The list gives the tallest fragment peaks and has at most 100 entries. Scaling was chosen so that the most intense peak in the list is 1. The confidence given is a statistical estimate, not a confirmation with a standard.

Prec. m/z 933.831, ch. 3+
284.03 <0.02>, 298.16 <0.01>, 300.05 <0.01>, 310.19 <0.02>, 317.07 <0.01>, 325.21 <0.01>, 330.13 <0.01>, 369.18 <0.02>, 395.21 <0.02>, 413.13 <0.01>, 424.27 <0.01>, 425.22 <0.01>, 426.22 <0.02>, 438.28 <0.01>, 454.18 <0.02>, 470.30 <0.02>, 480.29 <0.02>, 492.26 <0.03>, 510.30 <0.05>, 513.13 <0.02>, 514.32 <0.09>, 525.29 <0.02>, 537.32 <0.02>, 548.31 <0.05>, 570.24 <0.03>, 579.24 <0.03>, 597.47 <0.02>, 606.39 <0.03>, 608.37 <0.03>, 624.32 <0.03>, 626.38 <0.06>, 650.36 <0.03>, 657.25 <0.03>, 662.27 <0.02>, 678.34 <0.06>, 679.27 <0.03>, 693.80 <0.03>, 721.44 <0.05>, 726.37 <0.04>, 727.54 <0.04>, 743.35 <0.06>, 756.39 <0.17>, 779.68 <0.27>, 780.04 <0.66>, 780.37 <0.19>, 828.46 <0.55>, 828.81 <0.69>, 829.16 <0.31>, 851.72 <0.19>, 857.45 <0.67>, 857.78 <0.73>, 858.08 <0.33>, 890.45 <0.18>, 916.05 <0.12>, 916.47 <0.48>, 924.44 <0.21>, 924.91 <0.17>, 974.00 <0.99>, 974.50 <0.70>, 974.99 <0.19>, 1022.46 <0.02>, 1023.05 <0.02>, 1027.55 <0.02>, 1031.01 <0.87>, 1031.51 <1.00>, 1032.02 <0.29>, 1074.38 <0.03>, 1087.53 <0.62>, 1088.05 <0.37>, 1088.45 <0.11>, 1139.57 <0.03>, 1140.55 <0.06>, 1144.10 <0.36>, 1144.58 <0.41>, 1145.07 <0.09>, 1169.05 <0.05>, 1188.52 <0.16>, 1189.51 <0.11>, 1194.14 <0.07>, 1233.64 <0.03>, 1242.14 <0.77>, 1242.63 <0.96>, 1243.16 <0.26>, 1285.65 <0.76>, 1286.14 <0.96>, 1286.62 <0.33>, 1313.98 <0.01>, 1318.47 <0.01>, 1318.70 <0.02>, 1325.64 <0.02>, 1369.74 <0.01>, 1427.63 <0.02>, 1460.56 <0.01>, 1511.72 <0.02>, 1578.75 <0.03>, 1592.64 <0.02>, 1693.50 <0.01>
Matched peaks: {"1027.55": "y9", "514.32": "y9++", "1285.65": "y11 +EE", "693.80": "y12++ +T", "743.35": "y13++ +V", "974.00": "y17++", "1031.51": "y18++ +N", "1087.53": "y19++ +L", "1144.58": "y20++ +L", "1242.63": "y22++ +PV", "828.81": "y22+++", "1286.14": "y23++ +S", "857.78": "y23+++", "626.38": "b6", "1139.57": "y10-NH3", "851.72": "y23-H2O+++", "608.37": "b6-H2O", "721.44": "b7-H2O"}
Top hit: TQSPVLLNPQVHVTEEAPAETVQRR (confidence 0.99)
Monoisotopic mass: 2798.4675 Da; Backbone bonds with an ion: 10 of 24; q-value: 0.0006; Observed mass: 2798.471 Da; Residues the ladder does not order: T1-Q2, P4-V5, P9-H12, A17-R25

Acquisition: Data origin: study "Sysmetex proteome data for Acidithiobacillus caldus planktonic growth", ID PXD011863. The material is from Acidithiobacillus caldus. Experimental condition: material: planktonic cells. The digestion used trypsin. For these measurements the instrument was LTQ Orbitrap Elite. MS2 resolution: low (0.5 m/z tolerance).